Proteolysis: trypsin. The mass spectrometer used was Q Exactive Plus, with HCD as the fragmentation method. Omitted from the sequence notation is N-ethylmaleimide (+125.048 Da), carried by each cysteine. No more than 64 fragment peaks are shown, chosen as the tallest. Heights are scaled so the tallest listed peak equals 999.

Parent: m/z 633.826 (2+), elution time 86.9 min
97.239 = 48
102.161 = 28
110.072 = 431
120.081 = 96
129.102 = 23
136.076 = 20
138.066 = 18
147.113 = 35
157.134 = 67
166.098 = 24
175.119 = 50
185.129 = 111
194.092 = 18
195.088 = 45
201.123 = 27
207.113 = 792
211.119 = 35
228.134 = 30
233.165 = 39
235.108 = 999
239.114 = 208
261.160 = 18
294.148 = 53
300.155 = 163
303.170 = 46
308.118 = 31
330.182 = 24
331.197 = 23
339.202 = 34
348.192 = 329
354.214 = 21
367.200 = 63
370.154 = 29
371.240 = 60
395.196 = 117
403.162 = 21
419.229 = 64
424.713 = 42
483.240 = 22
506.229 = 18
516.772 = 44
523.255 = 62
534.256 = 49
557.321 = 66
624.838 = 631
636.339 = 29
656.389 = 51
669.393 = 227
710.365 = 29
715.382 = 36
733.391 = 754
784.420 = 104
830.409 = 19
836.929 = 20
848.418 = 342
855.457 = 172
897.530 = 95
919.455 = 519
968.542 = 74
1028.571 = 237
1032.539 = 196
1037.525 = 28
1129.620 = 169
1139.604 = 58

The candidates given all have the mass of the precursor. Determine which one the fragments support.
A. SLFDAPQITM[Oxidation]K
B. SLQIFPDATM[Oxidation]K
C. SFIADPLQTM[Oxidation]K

C (SFIADPLQTM[Oxidation]K). b and y ions matched in the spectrum: 10 for A, 4 for B and 16 for C.

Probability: 0.99
Peak annotations: 120.081 [imm(F)] | 129.102 [y1-H2O] | 147.113 [y1] | 157.134 [internal IA-CO] | 185.129 [internal IA] | 207.113 [a2] | 233.165 [internal FI-CO] | 235.108 [b2] | 261.160 [internal FI] | 294.148 [y2] | 300.155 [internal IAD] | 330.182 [b3-H2O] | 331.197 [y3-CH4SO] | 339.202 [internal PLQ] | 348.192 [b3] | 367.200 [y6++] | 395.196 [y3] | 419.229 [b4] | 424.713 [y7++] | 506.229 [y4-NH3] | 516.772 [y9++] | 523.255 [y4] | 534.256 [b5] | 636.339 [y5] | 669.393 [y6-CH4SO] | 715.382 [y6-H2O] | 733.391 [y6] | 784.420 [y7-CH4SO] | 830.409 [y7-H2O] | 848.418 [y7] | 855.457 [y8-CH4SO] | 919.455 [y8] | 968.542 [y9-CH4SO] | 1032.539 [y9]